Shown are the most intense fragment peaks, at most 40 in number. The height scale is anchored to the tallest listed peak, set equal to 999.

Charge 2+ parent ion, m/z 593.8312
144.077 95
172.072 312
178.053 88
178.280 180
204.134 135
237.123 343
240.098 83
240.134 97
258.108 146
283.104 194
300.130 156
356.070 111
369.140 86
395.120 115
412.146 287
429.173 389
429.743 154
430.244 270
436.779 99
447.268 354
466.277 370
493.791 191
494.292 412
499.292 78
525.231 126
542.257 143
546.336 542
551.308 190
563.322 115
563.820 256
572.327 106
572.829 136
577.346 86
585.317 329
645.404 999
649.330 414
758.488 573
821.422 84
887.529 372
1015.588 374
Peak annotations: y(2) at 204.13; y(4) at 447.27; y(5) at 546.34; y(6) at 645.40; y(7) at 758.49; y(8) at 887.53; y(9) at 1015.59; b(1) at 172.07; b(2) at 300.13; b(3) at 429.17; b(4) at 542.26; y(4)-NH3 at 430.24; y(9)-H2O^2 at 499.29; b(2)-NH3 at 283.10; b(3)-NH3 at 412.15; b(4)-NH3 at 525.23; a(1) at 144.08; precursor-NH3^2 at 585.32; internal QE-H2O at 240.10; internal QE at 258.11
Rank 1: [+43.0058]-QQEIVVSRGK (confidence 0.85)
Modifications: carbamylation on the N-terminus
Theoretical neutral mass: 1185.6466 Da
Matched intensity: 62%
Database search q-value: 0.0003
Order not fixed by the main ion series: S7-R8, G9-K10

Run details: Species in the dataset: Homo sapiens and Mus musculus. Recorded for this sample: genotype: JMJD5 catalytically dead mutant. The protease here was trypsin. Precursors were fragmented using HCD; instrument: Orbitrap Fusion Lumos.